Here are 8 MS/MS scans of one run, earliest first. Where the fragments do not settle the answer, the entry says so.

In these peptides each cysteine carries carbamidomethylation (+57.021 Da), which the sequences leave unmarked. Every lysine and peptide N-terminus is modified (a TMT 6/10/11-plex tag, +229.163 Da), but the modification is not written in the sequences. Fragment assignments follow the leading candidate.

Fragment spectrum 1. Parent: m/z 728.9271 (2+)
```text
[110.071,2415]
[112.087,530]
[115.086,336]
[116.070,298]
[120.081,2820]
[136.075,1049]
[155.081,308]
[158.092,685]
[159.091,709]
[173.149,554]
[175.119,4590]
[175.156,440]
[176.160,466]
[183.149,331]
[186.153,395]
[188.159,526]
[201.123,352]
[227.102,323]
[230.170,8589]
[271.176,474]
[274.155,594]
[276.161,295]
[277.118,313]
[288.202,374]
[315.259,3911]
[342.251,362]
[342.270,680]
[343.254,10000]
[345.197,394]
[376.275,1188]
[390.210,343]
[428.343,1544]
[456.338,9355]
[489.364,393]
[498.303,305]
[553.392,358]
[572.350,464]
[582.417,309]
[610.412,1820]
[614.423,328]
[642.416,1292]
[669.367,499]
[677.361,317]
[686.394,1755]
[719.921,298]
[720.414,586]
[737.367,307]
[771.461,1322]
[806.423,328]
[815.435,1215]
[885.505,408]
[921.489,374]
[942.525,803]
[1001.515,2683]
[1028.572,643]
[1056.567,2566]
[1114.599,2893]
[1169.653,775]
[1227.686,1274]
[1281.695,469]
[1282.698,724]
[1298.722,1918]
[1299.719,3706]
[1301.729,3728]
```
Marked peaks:
y1 +R 175.119
y2 +L 288.202
y5 +GNL 572.350
y6 +N 686.394
y7 +E 815.435
y8 +W 1001.515
y9 +L 1114.599
b1 +L 343.254
b2 +L 456.338
b3 +W 642.416
b4 +E 771.461
b5 +N 885.505
b6 +G 942.525
b7 +N 1056.567
b8 +L 1169.653
y1-17 158.092
y2-17 271.176
y4-17 498.303
y6-17 669.367
a1 315.259
a2 428.343
a3 614.423
a7 1028.572
precursor-18^2 719.921
precursor-17^2 720.414
immonium R-17 112.087
immonium W 159.091
whole tag 230.170
Match: LLWENGNLLR
Confidence: very high
PTMs: only the fixed ones; Formula: C64[13C]4H110N17[15N]O17; Organism: Mus musculus

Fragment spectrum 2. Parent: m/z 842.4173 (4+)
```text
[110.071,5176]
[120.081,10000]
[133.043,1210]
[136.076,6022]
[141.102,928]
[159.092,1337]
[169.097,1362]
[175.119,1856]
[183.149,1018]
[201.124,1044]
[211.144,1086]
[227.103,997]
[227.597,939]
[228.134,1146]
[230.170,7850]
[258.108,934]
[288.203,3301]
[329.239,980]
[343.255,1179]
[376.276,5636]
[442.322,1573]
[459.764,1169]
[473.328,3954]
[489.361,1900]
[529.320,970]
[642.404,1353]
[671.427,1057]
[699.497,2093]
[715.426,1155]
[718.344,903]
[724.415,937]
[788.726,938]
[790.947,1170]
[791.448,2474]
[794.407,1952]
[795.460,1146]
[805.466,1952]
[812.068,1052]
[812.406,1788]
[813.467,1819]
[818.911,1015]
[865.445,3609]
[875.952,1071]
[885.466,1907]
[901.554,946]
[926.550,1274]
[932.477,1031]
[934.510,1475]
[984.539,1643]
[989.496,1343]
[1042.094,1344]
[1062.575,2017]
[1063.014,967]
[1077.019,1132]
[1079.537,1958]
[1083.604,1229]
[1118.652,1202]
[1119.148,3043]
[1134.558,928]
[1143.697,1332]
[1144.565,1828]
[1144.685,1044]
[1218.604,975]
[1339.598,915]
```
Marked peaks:
y1 +R 175.119
y6^2 459.764
y12^2 818.911
y14^2 +NL 932.477
y15^2 +N 989.496
y17^2 +FY 1144.565
b5 794.407
b6 +A 865.445
b8 +VD 1079.537
internal-GAV 228.134
internal-EAG 258.108
immonium F 120.081
immonium C(cam) 133.043
immonium Y 136.076
whole tag 230.170
Match: YLCAGAVDFYNNLENFNVDKEAGER
Confidence: high
PTMs: only the fixed ones; Formula: C143[13C]8H226N36[15N]2O47S; Organism: Mus musculus

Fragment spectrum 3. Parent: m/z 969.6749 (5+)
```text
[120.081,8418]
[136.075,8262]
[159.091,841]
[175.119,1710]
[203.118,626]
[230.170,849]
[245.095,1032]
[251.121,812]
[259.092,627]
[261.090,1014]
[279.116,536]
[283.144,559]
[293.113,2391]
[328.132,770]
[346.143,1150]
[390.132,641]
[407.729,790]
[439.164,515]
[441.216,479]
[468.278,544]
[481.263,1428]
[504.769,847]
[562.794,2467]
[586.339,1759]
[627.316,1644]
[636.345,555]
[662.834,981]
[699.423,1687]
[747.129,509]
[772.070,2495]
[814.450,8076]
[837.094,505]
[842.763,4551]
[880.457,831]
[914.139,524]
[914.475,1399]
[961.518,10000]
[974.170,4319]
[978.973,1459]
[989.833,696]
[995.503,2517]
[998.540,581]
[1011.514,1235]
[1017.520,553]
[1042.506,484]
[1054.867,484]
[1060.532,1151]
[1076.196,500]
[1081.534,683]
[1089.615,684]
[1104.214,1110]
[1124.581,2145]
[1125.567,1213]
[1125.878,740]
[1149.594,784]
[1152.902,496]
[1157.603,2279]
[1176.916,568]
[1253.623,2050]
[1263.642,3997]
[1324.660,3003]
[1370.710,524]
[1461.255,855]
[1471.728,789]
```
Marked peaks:
y1 +R 175.119
y3 +HR 468.278
y10^2 636.345
y16^2 978.973
y17^2 +K 1157.603
y17^3 772.070
y19^2 +PD 1263.642
y19^3 842.763
y20^3 +I 880.457
y21^2 +T 1370.710
y21^3 914.139
y23^3 +PM(ox) 995.503
y25^3 +EE 1081.534
b3 +LNE 586.339
b4 +I 699.423
b5 +D 814.450
b6 +F 961.518
b7 +Y 1124.581
b8 +E 1253.623
b9 +A 1324.660
b10 +F 1471.728
y8-17 1042.506
internal-PM(ox) 245.095
internal-FM-28 251.121
internal-EE 259.092
internal-ME 261.090
internal-FM 279.116
internal-YE 293.113
internal-PM(ox)T-18 328.132
internal-PM(ox)T 346.143
internal-MEE 390.132
immonium F 120.081
immonium Y 136.075
whole tag 230.170
y21^3 isotope 914.475
Match: LNEIDFYEAFMEEPM(ox)TIPDKPNSEEEIVSFVEEHRR
Confidence: low
Next best: LNEIDFYEAFM(ox)EEPMTIPDKPNSEEEIVSFVEEHRR (low)
The site of the modification is ambiguous.
Organism: Mus musculus

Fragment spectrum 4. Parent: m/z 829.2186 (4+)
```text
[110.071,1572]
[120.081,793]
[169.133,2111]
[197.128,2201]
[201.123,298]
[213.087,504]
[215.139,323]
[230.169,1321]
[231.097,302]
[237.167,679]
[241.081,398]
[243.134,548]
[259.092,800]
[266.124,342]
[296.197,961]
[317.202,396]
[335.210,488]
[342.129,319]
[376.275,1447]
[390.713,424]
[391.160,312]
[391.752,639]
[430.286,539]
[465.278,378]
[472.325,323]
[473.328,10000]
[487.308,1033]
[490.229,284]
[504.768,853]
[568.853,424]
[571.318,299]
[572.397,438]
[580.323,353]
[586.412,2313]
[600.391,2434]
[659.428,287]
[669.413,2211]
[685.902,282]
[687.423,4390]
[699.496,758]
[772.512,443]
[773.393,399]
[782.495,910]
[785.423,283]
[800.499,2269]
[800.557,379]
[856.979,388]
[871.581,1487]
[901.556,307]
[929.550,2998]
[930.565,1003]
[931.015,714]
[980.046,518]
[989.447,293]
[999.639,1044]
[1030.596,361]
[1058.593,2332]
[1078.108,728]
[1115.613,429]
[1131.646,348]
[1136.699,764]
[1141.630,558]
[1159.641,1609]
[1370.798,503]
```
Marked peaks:
y1 +K 376.275
y2 +P 473.328
y2^2 237.167
y3 +L 586.412
y4 +I 699.496
y6 +AT 871.581
y7 +Q 999.639
y8 +H 1136.699
y8^2 568.853
y10 +SF 1370.798
y10^2 685.902
y13^2 +ENV 856.979
y15^2 +VF 980.046
y17^2 +PV 1078.108
b1 +S 317.202
b2 +L 430.286
b3 +G 487.308
b4 +L 600.391
b5 +S 687.423
b7 +LE 929.550
b8 +E 1058.593
b9 +T 1159.641
b5-18 669.413
b6-18 782.495
b9-18 1141.630
a4 572.397
a5 659.428
a7 901.556
a8 1030.596
a9 1131.646
internal-PV-28 169.133
internal-PV 197.128
internal-LS 201.123
internal-ET-18 213.087
internal-TI 215.139
internal-ET 231.097
internal-EE-18 241.081
internal-LE 243.134
internal-EE 259.092
internal-HQ 266.124
internal-PVV 296.197
internal-FEN 391.160
internal-VFEN 490.229
immonium H 110.071
immonium F 120.081
whole tag 230.169
Match: SLGLSLEETPVVFENVSFHQATILPK
Confidence: very high
PTMs: only the fixed ones; Formula: C147[13C]8H247N33[15N]2O44; Organism: Mus musculus

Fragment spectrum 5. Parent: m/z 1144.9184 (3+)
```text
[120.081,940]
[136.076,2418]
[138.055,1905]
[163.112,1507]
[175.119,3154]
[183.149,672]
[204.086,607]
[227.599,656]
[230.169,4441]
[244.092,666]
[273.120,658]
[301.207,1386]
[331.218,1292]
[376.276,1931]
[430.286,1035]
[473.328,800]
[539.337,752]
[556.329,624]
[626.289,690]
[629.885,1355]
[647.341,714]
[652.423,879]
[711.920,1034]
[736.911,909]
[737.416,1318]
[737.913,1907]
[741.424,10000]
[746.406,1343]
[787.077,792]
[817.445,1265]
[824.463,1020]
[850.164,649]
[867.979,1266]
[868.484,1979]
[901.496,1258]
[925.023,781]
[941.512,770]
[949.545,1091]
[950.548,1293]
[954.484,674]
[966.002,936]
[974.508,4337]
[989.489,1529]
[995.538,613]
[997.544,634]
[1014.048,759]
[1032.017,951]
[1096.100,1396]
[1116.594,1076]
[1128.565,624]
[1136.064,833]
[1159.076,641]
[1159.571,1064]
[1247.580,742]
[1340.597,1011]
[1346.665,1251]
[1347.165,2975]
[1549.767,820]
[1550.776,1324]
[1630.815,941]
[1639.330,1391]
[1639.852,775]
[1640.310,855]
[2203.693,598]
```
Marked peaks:
y1 +R 175.119
y6 741.424
y12^2 868.484
b1 +T 331.218
b2 +V 430.286
b4 +GC 647.341
b5 +V 746.406
b6 +A 817.445
b8 +GD 989.489
b10 +EE 1247.580
b17^2 1159.076
b20^2 +LFD 1346.665
y2-17 273.120
internal-AGD 244.092
immonium F 120.081
immonium Y 136.076
whole tag 230.169
b17^2 isotope 1159.571
b20^2 isotope 1347.165
Match: TVGCVAGDEESYTVFKDLFDPIIQDR
Confidence: high
PTMs: only the fixed ones; Formula: C147[13C]8H240N34[15N]2O49S; Organism: Mus musculus

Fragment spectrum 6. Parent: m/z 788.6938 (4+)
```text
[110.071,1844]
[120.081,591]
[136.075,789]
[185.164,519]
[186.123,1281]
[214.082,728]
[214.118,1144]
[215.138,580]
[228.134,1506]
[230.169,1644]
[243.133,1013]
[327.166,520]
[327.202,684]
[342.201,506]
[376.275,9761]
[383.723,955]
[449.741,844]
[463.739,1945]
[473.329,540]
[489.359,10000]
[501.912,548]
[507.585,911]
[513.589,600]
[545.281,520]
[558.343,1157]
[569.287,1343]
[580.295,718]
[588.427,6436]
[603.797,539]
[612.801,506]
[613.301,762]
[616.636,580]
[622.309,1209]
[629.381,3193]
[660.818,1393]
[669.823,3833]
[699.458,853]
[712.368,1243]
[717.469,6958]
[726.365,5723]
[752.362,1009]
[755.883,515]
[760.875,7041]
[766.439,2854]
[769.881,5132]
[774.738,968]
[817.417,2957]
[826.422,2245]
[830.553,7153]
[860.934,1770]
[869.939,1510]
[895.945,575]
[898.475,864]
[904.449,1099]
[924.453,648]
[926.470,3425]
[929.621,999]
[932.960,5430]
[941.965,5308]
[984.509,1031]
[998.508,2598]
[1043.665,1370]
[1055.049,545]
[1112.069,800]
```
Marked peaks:
y1 +K 376.275
y2 +L 489.359
y3 +V 588.427
y4 +E 717.469
y5 +L 830.553
y6 +V 929.621
y7 +N 1043.665
b4 558.343
b5 +A 629.381
b6 +H 766.439
b6^2 383.723
b7 +C 926.470
b7^2 463.739
b9^2 +PN 569.287
b10^2 +S 612.801
b11^2 +N 669.823
b12^2 +L 726.365
b13^2 +S 769.881
b14^2 +L 826.422
b15^2 +S 869.939
b17^2 +SG 941.965
b18^2 +L 998.508
b19^2 +L 1055.049
b20^2 +N 1112.069
y4-18 699.458
b10-18^2 603.797
b11-18^2 660.818
b13-18^2 760.875
b14-18^2 817.417
b15-18^2 860.934
b16-18^2 904.449
b17-18^2 932.960
a7 898.475
internal-NV-28 186.123
internal-NV 214.118
internal-LE-28 215.138
internal-NL 228.134
internal-LE 243.133
internal-LNV 327.202
internal-VLE 342.201
immonium H 110.071
whole tag 230.169
b10^2 isotope 613.301
Match: GASIAHCPNSNLSLSSGLLNVLEVLK
Confidence: very high
PTMs: only the fixed ones; Formula: C132[13C]8H237N35[15N]2O42S; Organism: Mus musculus

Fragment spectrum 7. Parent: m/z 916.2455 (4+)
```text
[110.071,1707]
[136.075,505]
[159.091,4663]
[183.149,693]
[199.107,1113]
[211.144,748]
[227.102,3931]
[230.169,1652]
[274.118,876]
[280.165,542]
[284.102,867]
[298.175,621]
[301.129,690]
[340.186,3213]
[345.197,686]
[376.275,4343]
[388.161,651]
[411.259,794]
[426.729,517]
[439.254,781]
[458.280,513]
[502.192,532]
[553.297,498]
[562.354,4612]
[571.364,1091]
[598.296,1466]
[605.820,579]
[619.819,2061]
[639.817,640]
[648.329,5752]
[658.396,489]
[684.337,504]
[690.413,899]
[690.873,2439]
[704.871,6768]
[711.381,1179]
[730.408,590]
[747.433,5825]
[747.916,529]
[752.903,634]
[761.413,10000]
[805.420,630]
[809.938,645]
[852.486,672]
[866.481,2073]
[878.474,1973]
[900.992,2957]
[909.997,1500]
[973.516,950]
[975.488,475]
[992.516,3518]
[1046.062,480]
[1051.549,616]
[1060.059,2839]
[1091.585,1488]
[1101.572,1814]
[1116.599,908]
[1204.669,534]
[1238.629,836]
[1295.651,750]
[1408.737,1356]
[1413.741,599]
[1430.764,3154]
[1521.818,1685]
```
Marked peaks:
y1 +K 376.275
y2 +W 562.354
y3 +Q 690.413
y4 +G 747.433
y5 +M 878.474
y6 +N 992.516
y7 +V 1091.585
y8 +L 1204.669
y10 +PE 1430.764
b1 +D 345.197
b2 +I 458.280
b3 +L 571.364
b4 +S 658.396
b7 +SNN 973.516
b8 +Q 1101.572
b9 +H 1238.629
b9^2 619.819
b10 +G 1295.651
b10^2 648.329
b11 +I 1408.737
b11^2 704.871
b12 +L 1521.818
b12^2 761.413
b13^2 +P 809.938
b14^2 +L 866.481
b15^2 +S 909.997
b17^2 +WN 1060.059
b18^2 +I 1116.599
y4-17 730.408
y6-17 975.488
y10-17 1413.741
b10-17^2 639.817
b12-17^2 752.903
b15-18^2 900.992
b17-17^2 1051.549
internal-LP-28 183.149
internal-PE-28 199.107
internal-LP 211.144
internal-PE 227.102
internal-SW 274.118
internal-PLS-18 280.165
internal-PLS 298.175
internal-WN 301.129
internal-IPE 340.186
internal-SWN 388.161
internal-LPLS 411.259
internal-PELV 439.254
internal-PELVN 553.297
internal-PLSWN 598.296
internal-PELVNM 684.337
internal-PLSWNI 711.381
immonium H 110.071
immonium W 159.091
whole tag 230.169
Match: DILSSNNQHGILPLSWNIPELVNMGQWK
Confidence: very high
PTMs: only the fixed ones; Formula: C160[13C]8H263N41[15N]2O46S; Organism: Mus musculus

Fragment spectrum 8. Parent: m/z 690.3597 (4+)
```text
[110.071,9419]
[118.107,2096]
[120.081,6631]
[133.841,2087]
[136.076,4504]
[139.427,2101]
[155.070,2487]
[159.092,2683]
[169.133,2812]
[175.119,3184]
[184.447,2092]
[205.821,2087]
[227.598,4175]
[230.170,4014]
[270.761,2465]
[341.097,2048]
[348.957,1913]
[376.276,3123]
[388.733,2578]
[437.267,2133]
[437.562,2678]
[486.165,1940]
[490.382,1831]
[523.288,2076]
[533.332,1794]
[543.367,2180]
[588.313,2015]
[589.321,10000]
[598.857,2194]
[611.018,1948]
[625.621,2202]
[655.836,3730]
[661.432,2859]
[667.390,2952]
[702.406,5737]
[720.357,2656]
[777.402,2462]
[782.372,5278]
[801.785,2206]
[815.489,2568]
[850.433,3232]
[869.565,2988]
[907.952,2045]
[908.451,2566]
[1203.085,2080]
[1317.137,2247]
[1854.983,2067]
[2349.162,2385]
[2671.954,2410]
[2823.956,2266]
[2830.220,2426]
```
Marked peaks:
y1 +R 175.119
y8^2 655.836
y8^3 437.562
y9^2 +E 720.357
y11^2 +FL 850.433
y12^2 +D 907.952
b3 +MLD 589.321
b4 +L 702.406
b5 +L 815.489
immonium H 110.071
immonium F 120.081
immonium Y 136.076
whole tag 230.170
y12^2 isotope 908.451
Match: MLDLLEDFLEHEGYKYER
Confidence: high
PTMs: only the fixed ones; Formula: C120[13C]8H194N26[15N]2O37S; Organism: Mus musculus

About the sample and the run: The sample analysed here came from Mus musculus. Experimental condition: strain: C57BL/6N; sex: male and female mixed in TMT set. Cleavage enzyme: trypsin. Mass spectrometer Orbitrap Exploris 240, fragmentation HCD.